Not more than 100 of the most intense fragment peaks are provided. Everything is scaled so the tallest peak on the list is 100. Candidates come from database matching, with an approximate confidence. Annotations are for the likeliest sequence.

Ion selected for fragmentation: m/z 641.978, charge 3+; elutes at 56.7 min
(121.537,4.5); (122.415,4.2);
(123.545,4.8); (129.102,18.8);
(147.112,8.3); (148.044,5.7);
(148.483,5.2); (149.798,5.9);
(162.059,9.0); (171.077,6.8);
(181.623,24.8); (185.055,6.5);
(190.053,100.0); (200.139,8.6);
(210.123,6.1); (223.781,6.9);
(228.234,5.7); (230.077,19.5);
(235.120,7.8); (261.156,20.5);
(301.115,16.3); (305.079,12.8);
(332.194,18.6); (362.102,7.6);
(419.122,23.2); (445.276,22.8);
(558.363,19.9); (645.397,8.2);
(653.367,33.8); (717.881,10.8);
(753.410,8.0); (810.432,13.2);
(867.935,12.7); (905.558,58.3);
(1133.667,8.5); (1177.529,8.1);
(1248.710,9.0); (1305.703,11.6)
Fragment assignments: y1-H2O+ 129.102; y1+ 147.112; a1+ 162.059; b1+ 190.053; int(DGG) 230.077; int(PH) 235.120; y2+ 261.156; int(DGGA) 301.115; b2+ 305.079; y3+ 332.194; b3+ 362.102; b4+ 419.122; y4+ 445.276; y5+ 558.363; y12++ 653.367; y13++ 717.881; y14++ 753.410; y16++ 810.432; y17++ 867.935; y8+ 905.558; y11+ 1248.710; y12+ 1305.703
Proposed sequence: [Acetyl]-M[Oxidation]DGGAEGSQQPHLILANK
Confidence: very high, 99%
PTMs: acetylation on the N-terminus and oxidation on M1
Chemical formula: C80H130N24O29S
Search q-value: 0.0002
Protein match: 26S proteasome non-ATPase regulatory subunit 6 homolog (RPN7, Q93Y35)
Location: 1-18
Measured neutral mass: 1922.912 Da
Residues the ladder does not order: S8-Q10, P11-L13

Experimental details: Material from Arabidopsis thaliana was analysed. Sample details: genotype: DCS3 overexpression (HA tag); treatment: immunoprecipitation bait DCS3 (HA tag). The enzyme used for digestion was trypsin. The instrument was Orbitrap Fusion, and the fragmentation method was HCD.